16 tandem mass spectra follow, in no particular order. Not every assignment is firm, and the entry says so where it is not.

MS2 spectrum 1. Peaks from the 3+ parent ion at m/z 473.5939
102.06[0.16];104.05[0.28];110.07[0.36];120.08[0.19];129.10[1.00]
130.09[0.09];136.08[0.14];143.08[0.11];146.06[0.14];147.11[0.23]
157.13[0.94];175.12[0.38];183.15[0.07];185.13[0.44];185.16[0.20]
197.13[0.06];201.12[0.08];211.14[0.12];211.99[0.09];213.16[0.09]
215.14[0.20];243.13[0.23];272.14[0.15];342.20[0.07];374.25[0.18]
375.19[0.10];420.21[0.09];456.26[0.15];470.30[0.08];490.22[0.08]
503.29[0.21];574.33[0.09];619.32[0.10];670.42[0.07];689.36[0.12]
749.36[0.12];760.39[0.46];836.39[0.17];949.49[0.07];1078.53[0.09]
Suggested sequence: KVIELSMDEARK
Probability: 0.99
Marked peaks: immonium E 102.06, immonium M 104.05, y1-H2O 129.10, y1-NH3 130.09, y1 147.11, b2-NH3 211.14, internal VIE 342.20, y3 374.25, b4 470.30, y4 503.29, b6 670.42, y6 749.36, y7 836.39, y8 949.49, y9 1078.53

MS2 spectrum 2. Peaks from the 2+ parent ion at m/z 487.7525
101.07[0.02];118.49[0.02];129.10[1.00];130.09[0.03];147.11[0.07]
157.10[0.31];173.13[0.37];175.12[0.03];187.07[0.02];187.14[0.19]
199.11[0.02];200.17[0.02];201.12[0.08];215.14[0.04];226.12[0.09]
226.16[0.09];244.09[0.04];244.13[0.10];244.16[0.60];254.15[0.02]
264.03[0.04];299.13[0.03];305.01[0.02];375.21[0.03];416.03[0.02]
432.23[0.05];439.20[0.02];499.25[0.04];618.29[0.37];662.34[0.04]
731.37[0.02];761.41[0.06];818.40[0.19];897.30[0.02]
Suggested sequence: GVSIGEGMPK
Probability: 0.99
Marked peaks: a2 129.10, y1-NH3 130.09, y1 147.11, b2 157.10, internal SI-CO 173.13, internal GE 187.07, internal SI 201.12, b3-H2O 226.12, y2-H2O 226.16, internal GEG 244.09, b3 244.13, y2 244.16, y3 375.21, y4 432.23, y6 618.29, y7 731.37, y8 818.40

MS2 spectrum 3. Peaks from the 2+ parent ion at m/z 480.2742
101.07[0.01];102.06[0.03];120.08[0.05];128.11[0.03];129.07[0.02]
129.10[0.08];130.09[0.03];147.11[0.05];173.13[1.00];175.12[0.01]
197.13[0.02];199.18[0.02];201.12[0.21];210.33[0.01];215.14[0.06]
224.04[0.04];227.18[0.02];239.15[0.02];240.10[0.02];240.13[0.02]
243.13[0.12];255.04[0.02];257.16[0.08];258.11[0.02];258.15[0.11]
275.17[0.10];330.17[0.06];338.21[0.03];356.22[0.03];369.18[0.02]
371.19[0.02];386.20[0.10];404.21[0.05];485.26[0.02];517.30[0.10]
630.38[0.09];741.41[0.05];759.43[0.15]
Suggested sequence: SLELLEQK
Probability: 0.99
Marked peaks: immonium Q 101.07, immonium E 102.06, y1-H2O 129.10, y1-NH3 130.09, y1 147.11, a2 173.13, internal LL-CO 199.18, b2 201.12, internal LE-CO 215.14, internal LL 227.18, internal EQ-H2O 240.10, internal LE 243.13, y2-H2O 257.16, internal EQ 258.11, y2-NH3 258.15, y2 275.17, b3 330.17, internal LEL-H2O 338.21, internal LEL 356.22, internal LEQ 371.19, y3-H2O 386.20, y3 404.21, internal ELLE 485.26, y4 517.30, y5 630.38, y6-H2O 741.41, y6 759.43

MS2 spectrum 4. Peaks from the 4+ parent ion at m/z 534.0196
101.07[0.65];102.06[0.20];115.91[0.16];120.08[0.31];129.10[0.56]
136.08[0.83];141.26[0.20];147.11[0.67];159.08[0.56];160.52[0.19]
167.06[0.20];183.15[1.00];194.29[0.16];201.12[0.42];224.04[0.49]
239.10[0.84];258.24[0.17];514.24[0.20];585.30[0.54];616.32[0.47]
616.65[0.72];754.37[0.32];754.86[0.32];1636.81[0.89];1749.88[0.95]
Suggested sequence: TGQPLEVIERDTDRDNFK
Probability: 0.90
Marked peaks: immonium Q 101.07, immonium E 102.06, immonium F 120.08, y1-H2O 129.10, y1 147.11, b2 159.08, y15(3+) 616.32, y15(3+)+i 616.65, y12(2+) 754.37, y13 1636.81, y14 1749.88

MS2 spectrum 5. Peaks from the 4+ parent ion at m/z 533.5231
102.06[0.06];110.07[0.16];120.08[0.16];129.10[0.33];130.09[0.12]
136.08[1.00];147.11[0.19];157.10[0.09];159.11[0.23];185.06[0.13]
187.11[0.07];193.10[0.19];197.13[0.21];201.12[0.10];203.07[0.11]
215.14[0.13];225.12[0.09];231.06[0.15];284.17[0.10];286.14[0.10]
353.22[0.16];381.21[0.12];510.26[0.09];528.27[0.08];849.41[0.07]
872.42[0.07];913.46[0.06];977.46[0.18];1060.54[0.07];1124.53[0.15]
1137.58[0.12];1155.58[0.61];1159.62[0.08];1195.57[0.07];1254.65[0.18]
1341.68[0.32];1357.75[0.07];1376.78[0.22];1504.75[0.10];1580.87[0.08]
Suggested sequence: VGGGKVYDHNGGVGWGPISFK
Probability: 0.60
Marked peaks: immonium H 110.07, immonium F 120.08, a2 129.10, y1-NH3 130.09, immonium Y 136.08, y1 147.11, b2 157.10, y3 381.21, b9 913.46, b12-NH3 1124.53

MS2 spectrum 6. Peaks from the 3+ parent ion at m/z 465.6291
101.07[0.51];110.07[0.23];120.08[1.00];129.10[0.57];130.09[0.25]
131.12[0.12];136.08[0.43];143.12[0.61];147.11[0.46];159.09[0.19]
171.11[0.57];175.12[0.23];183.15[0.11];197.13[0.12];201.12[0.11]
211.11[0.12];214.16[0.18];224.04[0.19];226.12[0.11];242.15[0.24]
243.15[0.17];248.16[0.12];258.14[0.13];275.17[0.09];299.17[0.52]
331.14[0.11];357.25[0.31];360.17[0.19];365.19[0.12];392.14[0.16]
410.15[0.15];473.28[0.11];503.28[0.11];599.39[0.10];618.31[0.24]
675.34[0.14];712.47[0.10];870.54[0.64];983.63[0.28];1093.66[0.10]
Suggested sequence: IGLQIGTLNKPIK
Probability: 0.99
Marked peaks: immonium Q 101.07, y1-H2O 129.10, y1-NH3 130.09, a2 143.12, y1 147.11, b2 171.11, internal GLQ 299.17, y3 357.25, y5 599.39, y6 712.47, y8 870.54, y9 983.63

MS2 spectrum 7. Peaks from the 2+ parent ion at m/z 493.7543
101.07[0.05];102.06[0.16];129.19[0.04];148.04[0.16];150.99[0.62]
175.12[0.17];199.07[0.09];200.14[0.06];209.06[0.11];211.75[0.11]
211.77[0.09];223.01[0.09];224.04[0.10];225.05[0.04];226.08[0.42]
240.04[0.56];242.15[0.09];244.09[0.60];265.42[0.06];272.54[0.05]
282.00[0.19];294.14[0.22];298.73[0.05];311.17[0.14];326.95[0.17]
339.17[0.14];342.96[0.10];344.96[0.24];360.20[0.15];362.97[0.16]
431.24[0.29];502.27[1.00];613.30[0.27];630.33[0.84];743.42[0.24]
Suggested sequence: ENIQAANAR
Probability: 0.99
Marked peaks: immonium Q 101.07, a1 102.06, y1 175.12, b2-H2O 226.08, internal IQ 242.15, b2 244.09, b3-H2O 339.17, y3 360.20, y4 431.24, y5 502.27, y6-NH3 613.30, y6 630.33, y7 743.42

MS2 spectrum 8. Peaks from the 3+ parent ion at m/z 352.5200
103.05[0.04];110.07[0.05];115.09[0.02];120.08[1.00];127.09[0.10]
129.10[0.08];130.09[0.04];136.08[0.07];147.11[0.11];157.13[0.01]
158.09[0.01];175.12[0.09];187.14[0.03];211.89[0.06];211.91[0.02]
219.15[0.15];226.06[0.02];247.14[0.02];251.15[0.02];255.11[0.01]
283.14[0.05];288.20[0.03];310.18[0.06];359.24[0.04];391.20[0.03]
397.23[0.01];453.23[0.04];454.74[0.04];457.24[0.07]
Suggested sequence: FDRFMALR
Probability: 0.99
Marked peaks: immonium F 120.08, y1-NH3 158.09, y1 175.12, y2 288.20, y3 359.24, a3 391.20, y6(2+) 397.23, y7(2+) 454.74

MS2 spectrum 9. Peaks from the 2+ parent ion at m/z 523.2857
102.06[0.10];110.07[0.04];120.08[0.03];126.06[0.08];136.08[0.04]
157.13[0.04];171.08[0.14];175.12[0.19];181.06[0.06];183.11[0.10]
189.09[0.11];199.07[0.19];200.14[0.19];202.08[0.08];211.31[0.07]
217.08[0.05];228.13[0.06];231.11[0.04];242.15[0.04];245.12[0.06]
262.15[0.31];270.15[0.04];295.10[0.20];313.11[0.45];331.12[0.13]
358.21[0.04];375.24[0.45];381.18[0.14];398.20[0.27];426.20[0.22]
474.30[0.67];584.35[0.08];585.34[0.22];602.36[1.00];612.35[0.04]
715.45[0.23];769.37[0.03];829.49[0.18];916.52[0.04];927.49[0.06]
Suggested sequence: ESNIQVLSR
Probability: 0.99
Marked peaks: a1 102.06, y1 175.12, a2 189.09, b2-H2O 199.07, internal NI-CO 200.14, internal SN 202.08, b2 217.08, internal NI 228.13, internal IQ 242.15, y2-NH3 245.12, y2 262.15, b3-H2O 313.11, b3 331.12, y3-NH3 358.21, y3 375.24, b4-H2O 426.20, y4 474.30, y5-H2O 584.35, y5-NH3 585.34, y5 602.36, y6 715.45, y7 829.49, y8 916.52

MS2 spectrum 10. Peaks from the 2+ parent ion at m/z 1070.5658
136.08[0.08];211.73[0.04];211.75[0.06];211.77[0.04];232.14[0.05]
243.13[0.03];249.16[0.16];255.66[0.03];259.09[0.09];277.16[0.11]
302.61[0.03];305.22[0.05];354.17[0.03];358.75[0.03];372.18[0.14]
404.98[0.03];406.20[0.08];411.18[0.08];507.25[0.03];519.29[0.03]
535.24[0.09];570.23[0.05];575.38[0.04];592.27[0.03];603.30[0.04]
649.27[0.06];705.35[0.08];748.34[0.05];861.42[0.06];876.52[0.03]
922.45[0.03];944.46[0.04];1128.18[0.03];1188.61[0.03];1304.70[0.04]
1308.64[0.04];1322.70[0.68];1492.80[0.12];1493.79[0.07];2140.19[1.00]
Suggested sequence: YIEELGLPAYDAMVLTLTK
Probability: 0.90
Marked peaks: immonium Y 136.08, a2 249.16, b2 277.16, b3 406.20, b4 535.24, y5 575.38, b6 705.35, y8 876.52, y12-H2O 1304.70, y12 1322.70, y14 1492.80

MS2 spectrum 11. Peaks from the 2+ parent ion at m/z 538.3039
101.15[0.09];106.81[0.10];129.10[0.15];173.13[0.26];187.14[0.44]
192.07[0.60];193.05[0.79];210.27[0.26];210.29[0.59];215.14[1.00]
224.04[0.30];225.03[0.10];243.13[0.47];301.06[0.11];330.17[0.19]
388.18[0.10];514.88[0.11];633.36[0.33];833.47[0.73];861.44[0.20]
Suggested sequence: LESLGGSVSVK
Probability: 0.90
Marked peaks: y1-H2O 129.10, a2 215.14, b2 243.13, b3 330.17, y7 633.36, y9 833.47

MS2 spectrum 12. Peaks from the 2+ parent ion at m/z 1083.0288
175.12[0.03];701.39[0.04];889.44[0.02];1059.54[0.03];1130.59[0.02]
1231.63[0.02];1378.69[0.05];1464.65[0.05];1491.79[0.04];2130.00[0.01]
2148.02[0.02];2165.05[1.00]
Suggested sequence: GLRGWLEEMYNDGEQLVR
Probability: 0.60
Marked peaks: y1 175.12, y6 701.39, b12 1464.65, precursor 2165.05

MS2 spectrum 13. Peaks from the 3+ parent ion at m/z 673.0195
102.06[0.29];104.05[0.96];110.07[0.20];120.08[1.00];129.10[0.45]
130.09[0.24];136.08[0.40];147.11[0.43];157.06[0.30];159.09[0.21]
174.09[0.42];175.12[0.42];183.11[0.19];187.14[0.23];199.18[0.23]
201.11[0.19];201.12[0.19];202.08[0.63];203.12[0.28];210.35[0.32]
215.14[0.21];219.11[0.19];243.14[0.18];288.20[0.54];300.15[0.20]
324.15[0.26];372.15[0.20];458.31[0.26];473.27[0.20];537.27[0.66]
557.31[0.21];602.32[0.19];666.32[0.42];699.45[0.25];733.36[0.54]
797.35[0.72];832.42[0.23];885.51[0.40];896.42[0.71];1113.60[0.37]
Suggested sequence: MDTIAAISTPMGEGAIAIVR
Probability: 0.90
Marked peaks: immonium E 102.06, immonium M 104.05, y1 175.12, y4 458.31, y11(2+) 557.31, y7 699.45, y9 885.51, y11 1113.60

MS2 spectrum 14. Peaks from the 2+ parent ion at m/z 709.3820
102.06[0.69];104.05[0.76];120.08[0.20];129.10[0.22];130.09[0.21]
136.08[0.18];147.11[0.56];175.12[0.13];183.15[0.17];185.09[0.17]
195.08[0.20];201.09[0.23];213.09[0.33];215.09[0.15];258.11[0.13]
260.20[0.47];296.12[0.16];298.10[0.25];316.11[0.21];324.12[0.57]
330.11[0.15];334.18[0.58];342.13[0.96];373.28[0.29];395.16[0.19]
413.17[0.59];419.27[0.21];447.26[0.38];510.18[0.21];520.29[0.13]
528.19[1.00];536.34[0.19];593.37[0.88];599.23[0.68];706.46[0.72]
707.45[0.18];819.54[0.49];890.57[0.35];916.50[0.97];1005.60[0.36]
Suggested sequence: [-17.0265]-QTEADAIIGYLLK
Probability: 0.99
Marked peaks: immonium E 102.06, y1-H2O 129.10, y1-NH3 130.09, immonium Y 136.08, y1 147.11, a2 185.09, b2-H2O 195.08, internal EA 201.09, b2 213.09, internal ADA 258.11, y2 260.20, internal EAD-H2O 298.10, internal EAD 316.11, b3-H2O 324.12, internal IGY 334.18, b3 342.13, y3 373.28, b4-H2O 395.16, b4 413.17, internal IIGY 447.26, b5-H2O 510.18, b5 528.19, y4 536.34, y5 593.37, b6 599.23, y6 706.46, y7 819.54, y8 890.57, y9 1005.60

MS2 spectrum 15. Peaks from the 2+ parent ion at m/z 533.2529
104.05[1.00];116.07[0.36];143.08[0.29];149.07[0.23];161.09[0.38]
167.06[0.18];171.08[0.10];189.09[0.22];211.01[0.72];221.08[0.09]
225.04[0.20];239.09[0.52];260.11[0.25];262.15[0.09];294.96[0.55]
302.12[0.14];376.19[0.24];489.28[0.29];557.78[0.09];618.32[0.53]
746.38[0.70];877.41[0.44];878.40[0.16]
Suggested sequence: STMQELNSR
Probability: 0.99
Marked peaks: immonium M 104.05, a2 161.09, b2-H2O 171.08, b2 189.09, internal MQ 260.11, y2 262.15, b3-H2O 302.12, y3 376.19, y4 489.28, y5 618.32, y6 746.38, y7 877.41

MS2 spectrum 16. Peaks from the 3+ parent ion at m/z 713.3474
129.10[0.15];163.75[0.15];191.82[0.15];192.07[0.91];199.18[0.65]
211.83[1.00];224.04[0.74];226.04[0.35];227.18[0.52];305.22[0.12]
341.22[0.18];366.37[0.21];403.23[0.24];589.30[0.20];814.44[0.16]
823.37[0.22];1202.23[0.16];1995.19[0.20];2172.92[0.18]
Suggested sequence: ILSESGLNITSAESM[+15.9949]ADGAQK
Probability: 0.90
Marked peaks: y1-H2O 129.10, a2 199.18, b2 227.18, internal LNI 341.22, y4 403.23, y6 589.30, b8 814.44, y8 823.37

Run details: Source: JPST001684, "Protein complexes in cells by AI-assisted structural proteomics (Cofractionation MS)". Origin (species): Bacillus subtilis subsp. subtilis str. 168. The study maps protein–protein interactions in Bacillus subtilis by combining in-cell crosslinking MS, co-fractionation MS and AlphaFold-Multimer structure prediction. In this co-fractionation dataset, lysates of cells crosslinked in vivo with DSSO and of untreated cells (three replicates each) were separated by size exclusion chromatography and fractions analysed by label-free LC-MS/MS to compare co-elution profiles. B. subtilis 168 cells crosslinked in cell with DSSO or untreated, lysed, native size-exclusion co-fractionation, trypsin digestion, C18 cleanup; label-free LC-MS/MS on Q Exactive HF with Ultimate 3000, 90 min gradient; MaxQuant peak lists. Digestion enzyme: trypsin.